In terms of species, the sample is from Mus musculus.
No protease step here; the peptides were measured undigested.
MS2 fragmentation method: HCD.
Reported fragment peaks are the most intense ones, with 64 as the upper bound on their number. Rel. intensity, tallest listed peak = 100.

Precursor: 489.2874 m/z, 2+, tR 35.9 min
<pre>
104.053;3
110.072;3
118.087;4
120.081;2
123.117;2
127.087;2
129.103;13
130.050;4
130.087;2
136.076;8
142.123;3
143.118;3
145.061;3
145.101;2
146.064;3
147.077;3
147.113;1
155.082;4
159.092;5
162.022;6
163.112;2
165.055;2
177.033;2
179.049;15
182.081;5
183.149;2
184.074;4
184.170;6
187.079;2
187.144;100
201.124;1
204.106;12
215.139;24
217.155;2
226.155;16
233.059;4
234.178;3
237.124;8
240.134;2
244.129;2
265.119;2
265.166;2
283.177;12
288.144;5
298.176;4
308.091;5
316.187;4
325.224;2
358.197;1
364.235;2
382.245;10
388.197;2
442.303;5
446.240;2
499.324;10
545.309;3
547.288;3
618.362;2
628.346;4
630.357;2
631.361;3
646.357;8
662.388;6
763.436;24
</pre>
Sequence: TITYGPKVV (99%)
Modifications: none
Molecular formula: C46H76N10O13
Calculated monoisotopic mass: 976.5593 Da
Cleavages seen: 6 of 8
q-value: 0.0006
Protein match: Fatty acid-binding protein, liver (Fabp1, P12710)
Residues: 51-59
Neutral mass: 976.560 Da
Peaks accounted for: 118.087: y1; 217.155: y2; 442.303: y4; 499.324: y5; 662.388: y6; 763.436: y7; 215.139: b2; 316.187: b3; 298.176: b3-18; 187.144: a2; 127.087: internal GP-28; 155.082: internal GP; 226.155: internal PK; 237.124: internal TY-28; 265.119: internal TY; 283.177: internal GPK; 325.224: internal PKV; 382.245: internal GPKV; 446.240: internal YGPK; 136.076: immonium Y